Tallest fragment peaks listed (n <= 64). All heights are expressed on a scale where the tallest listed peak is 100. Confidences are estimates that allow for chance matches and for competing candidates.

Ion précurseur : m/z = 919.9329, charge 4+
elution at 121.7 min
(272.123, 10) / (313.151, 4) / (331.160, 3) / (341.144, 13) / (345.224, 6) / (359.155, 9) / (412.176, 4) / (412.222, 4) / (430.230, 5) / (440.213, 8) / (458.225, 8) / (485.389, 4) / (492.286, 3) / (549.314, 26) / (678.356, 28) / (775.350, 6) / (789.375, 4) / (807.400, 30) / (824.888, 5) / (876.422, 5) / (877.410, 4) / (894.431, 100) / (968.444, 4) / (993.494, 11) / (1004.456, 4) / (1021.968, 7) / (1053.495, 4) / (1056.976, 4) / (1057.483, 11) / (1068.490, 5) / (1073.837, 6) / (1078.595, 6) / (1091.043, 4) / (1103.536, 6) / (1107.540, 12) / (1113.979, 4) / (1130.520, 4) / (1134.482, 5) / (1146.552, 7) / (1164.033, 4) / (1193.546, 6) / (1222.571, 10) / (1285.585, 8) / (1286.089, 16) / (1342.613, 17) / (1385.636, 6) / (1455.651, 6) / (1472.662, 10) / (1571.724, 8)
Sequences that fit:
1) VGDSVASGDTWC(cam)KVETDKAVVSYDNVSEEGFVAR (confidence 90%)
Formula: C157H242N42O58S; Theoretical neutral mass: 3675.6999 Da; Precursor mass error: +0.7 ppm; Intensity explained: 80%; Backbone bonds with an ion: 16 of 33; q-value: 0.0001; Observed mass: 3675.702 Da; Residues the ladder does not order: V1-D3, A6-K18, A19-V20, V32-R34
Assignments: 345.224 = y3, 492.286 = y4, 549.314 = y5, 678.356 = y6, 807.400 = y7, 894.431 = y8, 993.494 = y9, 1107.540 = y10, 1222.571 = y11, 1385.636 = y12, 1472.662 = y13, 1571.724 = y14, 1073.837 = y29+++, 272.123 = b3, 359.155 = b4, 458.225 = b5, 968.444 = b18++, 1053.495 = b20++, 1146.552 = b22++, 1285.585 = b24++, 1342.613 = b25++, 876.422 = y8-H2O, 877.410 = y8-NH3, 1455.651 = y13-NH3, 341.144 = b4-H2O, 440.213 = b5-H2O, 331.160 = a4, 430.230 = a5, 1286.089 = b24++ 13C

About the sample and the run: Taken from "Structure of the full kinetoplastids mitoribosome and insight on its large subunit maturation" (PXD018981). The study covers Leishmania tarentolae and Trypanosoma cruzi cruzi. The protease used was trypsin. Acquisition instrument: Q Exactive.